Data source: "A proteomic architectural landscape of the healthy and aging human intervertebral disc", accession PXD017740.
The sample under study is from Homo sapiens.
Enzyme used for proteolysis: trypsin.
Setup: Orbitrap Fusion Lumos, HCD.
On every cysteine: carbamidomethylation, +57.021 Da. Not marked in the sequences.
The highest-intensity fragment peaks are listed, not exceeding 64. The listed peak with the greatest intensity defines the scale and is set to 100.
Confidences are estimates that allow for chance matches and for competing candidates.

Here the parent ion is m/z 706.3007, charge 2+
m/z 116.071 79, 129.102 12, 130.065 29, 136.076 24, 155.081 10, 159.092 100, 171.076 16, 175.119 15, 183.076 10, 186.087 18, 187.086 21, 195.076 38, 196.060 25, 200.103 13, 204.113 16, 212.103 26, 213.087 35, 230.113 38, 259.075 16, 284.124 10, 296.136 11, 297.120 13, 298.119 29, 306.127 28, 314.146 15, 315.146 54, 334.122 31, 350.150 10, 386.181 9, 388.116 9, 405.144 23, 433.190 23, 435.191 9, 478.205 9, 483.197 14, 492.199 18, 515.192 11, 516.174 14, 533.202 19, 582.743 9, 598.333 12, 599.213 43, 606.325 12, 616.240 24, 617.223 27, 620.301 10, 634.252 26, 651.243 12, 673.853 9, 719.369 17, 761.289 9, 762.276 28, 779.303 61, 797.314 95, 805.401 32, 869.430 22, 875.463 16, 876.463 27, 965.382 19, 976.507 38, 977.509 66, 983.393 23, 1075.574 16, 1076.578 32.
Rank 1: QM[Oxidation]EQTYWQANP (very high, 99%)
Molecular formula: C61H86N16O21S; Monoisotopic mass: 1410.5874 Da; Precursor error: -0.4 ppm; Backbone bonds with an ion: 7 of 10; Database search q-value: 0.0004; Species: Homo sapiens; Cleavage: one end was not made by the enzyme; Order not fixed by the main ion series: Q1-E3, Q8-A9
Labelled peaks:
mz,ion
159.092,W immonium
797.314,b6
116.071,y1
779.303,b6-H2O
315.146,int(WQ)
230.113,y2
213.087,y2-NH3
617.223,b5-NH3
212.103,y2-H2O
634.252,b5
616.240,b5-H2O
136.076,Y immonium
983.393,b7
405.144,b3
965.382,b7-H2O
533.202,b4
186.087,int(AN)
259.075,b2-NH3
314.146,int(QAN)
516.174,b4-NH3
200.103,int(QA)
515.192,b4-H2O
284.124,y3-NH3
350.150,int(YW)
388.116,b3-NH3
478.205,int(YWQ)
386.181,int(WQA)